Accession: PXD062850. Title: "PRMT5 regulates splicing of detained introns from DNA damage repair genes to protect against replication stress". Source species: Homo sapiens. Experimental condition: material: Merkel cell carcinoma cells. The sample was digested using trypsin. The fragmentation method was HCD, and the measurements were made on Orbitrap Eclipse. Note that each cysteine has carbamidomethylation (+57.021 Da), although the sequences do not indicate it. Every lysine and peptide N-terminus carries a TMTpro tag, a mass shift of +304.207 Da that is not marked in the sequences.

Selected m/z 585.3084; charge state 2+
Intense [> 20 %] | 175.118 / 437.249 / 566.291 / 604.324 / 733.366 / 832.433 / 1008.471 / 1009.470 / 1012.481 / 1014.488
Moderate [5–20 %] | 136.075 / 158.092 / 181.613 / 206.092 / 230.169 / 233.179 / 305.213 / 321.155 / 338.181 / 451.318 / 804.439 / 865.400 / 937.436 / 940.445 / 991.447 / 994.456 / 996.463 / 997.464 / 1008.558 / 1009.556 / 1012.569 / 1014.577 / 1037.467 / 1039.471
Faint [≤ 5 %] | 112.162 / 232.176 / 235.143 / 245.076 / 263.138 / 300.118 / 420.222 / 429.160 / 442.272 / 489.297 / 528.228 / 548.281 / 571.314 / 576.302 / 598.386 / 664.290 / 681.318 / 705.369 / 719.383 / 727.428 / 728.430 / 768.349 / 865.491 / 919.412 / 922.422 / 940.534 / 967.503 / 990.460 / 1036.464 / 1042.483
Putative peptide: PSDEVYR
Confidence: high
Theoretical neutral mass: 1168.6049 Da
Share of listed intensity explained: 39%
Backbone bonds with an ion: 6 of 6
Source protein: Pre-mRNA-processing factor 39 (PRPF39, Q86UA1)
Location: 147-153
Precursor neutral mass: 1168.602 Da
Stretches of unproven order: none
Peak assignments:
* 136.08 = imm. Y
* 158.09 = y1-NH3
* 175.12 = y1
* 305.21 = intact tag
* 321.16 = y2-NH3
* 338.18 = y2
* 420.22 = y3-NH3
* 437.25 = y3
* 489.30 = b2
* 548.28 = y4-H2O
* 566.29 = y4
* 576.30 = precursor-H2O^2+
* 604.32 = b3
* 664.29 = y5-NH3
* 681.32 = y5
* 705.37 = a4
* 733.37 = b4
* 768.35 = y6
* 804.44 = a5
* 832.43 = b5